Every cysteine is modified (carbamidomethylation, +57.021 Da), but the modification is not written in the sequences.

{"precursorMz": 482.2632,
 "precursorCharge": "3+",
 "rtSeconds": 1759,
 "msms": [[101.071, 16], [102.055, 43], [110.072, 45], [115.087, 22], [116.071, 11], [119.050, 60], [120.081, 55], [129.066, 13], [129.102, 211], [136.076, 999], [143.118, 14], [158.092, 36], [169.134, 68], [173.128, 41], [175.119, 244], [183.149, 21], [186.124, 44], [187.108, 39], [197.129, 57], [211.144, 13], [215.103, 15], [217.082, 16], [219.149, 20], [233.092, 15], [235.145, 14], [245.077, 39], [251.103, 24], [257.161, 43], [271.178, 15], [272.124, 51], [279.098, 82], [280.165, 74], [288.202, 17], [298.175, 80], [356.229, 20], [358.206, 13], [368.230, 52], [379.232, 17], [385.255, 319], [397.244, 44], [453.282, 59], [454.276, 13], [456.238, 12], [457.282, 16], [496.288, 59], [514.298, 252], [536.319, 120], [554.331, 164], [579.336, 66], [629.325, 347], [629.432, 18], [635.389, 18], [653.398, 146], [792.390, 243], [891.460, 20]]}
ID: AGKPVTVYDEPLR
Estimated confidence: 0.99
Modifications: none
Formula: C65H105N17O20
Error: -3.0 ppm
Explained intensity: 84%
Measured neutral mass: 1443.768 Da
Order not fixed by the main ion series: A1-G2, P4-V5
Matched peaks: y1 at 175.119, y2 at 288.202, y3 at 385.255, y4 at 514.298, y5 at 629.325, y6 at 792.390, y7 at 891.460, b2 at 129.066, b3 at 257.161, b5 at 453.282, b6 at 554.331, b7 at 653.398, y1-17 at 158.092, y2-17 at 271.178, y3-17 at 368.230, y4-18 at 496.288, b3-18(2+) at 120.081, b6-18 at 536.319, b7-18 at 635.389, a2 at 101.071, internal-PV-28 at 169.134, internal-PL-28 at 183.149, internal-GK at 186.124, internal-PV at 197.129, internal-PL at 211.144, internal-DE-28 at 217.082, internal-DE at 245.077, internal-YD-28 at 251.103, internal-YD at 279.098, internal-PVT-18 at 280.165, internal-PVT at 298.175, internal-PVTV at 397.244, imm(E) at 102.055, imm(Y) at 136.076

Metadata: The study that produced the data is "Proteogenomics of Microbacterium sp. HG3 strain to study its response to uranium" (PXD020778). Sample origin: Microbacterium sp. Sample conditions: strain: HG3. Enzymatic digestion was performed using trypsin. Data acquired on Q Exactive HF.